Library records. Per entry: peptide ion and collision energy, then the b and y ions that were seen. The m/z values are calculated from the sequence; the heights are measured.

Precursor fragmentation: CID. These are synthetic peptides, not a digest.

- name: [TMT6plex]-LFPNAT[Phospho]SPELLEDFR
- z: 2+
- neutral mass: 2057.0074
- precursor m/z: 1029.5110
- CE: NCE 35
#m/z	rel. int. %	Ion
322.187	32.0	y2
343.254	20.0	b1
437.214	5.0	y3
490.323	50.0	b2
553.280	2.0	y9++
566.257	5.0	y4
587.375	9.0	b3
679.341	5.0	y5
701.418	16.0	b4
736.327	3.0	y12++
772.456	22.0	b5
784.853	8.0	y13++
792.425	24.0	y6
858.387	10.0	y14++
921.468	8.0	y7
953.469	11.0	b6
1018.520	20.0	y8
1105.552	100.0	y9
1137.554	2.0	b8
1266.597	11.0	b9
1286.566	5.0	y10
1357.604	4.0	y11
1379.681	5.0	b10
1471.646	28.0	y12
1492.765	3.0	b11
1568.699	28.0	y13
1621.808	7.0	b12
1715.768	9.0	y14
1736.835	22.0	b13
1883.903	4.0	b14
END

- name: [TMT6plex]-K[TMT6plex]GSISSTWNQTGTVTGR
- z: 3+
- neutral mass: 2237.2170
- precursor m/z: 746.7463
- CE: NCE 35
#m/z	rel. int. %	Ion
232.140	1.2	y2
333.188	6.2	y3
366.244	9.9	b3++
422.786	7.4	b4++
432.257	4.9	y4
466.302	11.1	b5++
467.241	1.2	y9++
509.818	11.1	b6++
533.304	4.9	y5
560.342	28.4	b7++
587.428	6.2	b1
590.326	19.8	y6
610.805	3.7	y11++
644.450	8.6	b2
653.382	13.6	b8++
654.321	3.7	y12++
691.373	30.9	y7
697.837	4.9	y13++
710.403	100.0	b9++
731.482	50.6	b3
774.433	27.1	b10++
797.895	2.5	y15++
819.432	13.6	y8
824.957	12.3	b11++
826.405	1.2	y16++
844.566	7.4	b4
853.467	4.9	b12++
903.991	9.9	b13++
931.598	3.7	b5
933.475	23.5	y9
953.525	4.9	b14++
1004.049	6.2	b15++
1018.630	4.9	b6
1032.560	12.3	b16++
1119.554	18.5	y10
1220.602	4.9	y11
1305.757	1.2	b8
1307.634	3.7	y12
1394.666	4.9	y13
1419.800	1.2	b9
END

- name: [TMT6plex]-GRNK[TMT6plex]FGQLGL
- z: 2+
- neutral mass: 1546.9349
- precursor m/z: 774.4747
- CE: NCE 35
#m/z	rel. int. %	Ion
443.293	8.0	b2
531.335	11.0	b5++
557.336	5.0	b3
559.845	16.0	b6++
623.875	81.0	b7++
631.383	3.0	y9++
634.356	1.0	y6
680.417	64.0	b8++
708.927	100.0	b9++
914.594	4.0	b4
991.614	9.0	y7
1061.662	3.0	b5
1105.657	10.0	y8
1118.683	3.0	b6
1246.742	4.0	b7
1261.758	2.0	y9
END

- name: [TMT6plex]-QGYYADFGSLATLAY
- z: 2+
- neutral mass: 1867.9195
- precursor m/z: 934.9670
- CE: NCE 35
#m/z	rel. int. %	Ion
578.314	25.0	b3
741.377	25.0	b4
795.425	25.0	y8
812.414	50.0	b5
1074.509	100.0	b7
1131.531	25.0	b8
1218.563	50.0	b9
1331.647	75.0	b10
1402.684	50.0	b11
1503.732	25.0	b12
END

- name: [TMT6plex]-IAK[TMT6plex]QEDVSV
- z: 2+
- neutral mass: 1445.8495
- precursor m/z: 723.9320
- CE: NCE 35
#m/z	rel. int. %	Ion
343.254	3.0	b1
414.291	1.0	b2
450.308	3.0	b4++
514.829	5.0	b5++
572.342	100.0	b6++
621.877	14.0	b7++
665.393	18.0	b8++
771.549	1.0	b3
1033.573	2.0	y7
1104.610	4.0	y8
END

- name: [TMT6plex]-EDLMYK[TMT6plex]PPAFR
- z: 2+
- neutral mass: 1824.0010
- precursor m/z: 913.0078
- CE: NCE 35
#m/z	rel. int. %	Ion
322.187	2.0	y2
359.213	12.0	b1
393.224	1.0	y3
472.798	10.0	y6++
474.240	62.0	b2
490.277	6.0	y4
554.329	2.0	y7++
587.330	98.0	y5
619.846	11.0	b6++
676.392	88.0	y9++
716.899	2.0	b8++
718.364	25.0	b4
733.905	26.0	y10++
752.418	10.0	b9++
825.952	23.0	b10++
881.428	44.0	b5
944.588	22.0	y6
1107.651	25.0	y7
1238.692	100.0	y8
1335.738	4.0	b7
1351.776	56.0	y9
1466.803	9.0	y10
1503.828	2.0	b9
1650.897	16.0	b10
END

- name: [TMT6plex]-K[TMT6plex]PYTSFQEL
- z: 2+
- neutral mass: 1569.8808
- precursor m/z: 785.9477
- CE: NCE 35
#m/z	rel. int. %	Ion
474.800	5.0	b4++
518.316	9.0	b5++
587.428	31.0	b1
591.850	15.0	b6++
655.879	49.0	b7++
720.400	100.0	b8++
724.351	2.0	y6
847.544	4.0	b3
948.592	3.0	b4
984.467	13.0	y8
1035.624	4.0	b5
1182.692	6.0	b6
1310.751	2.0	b7
END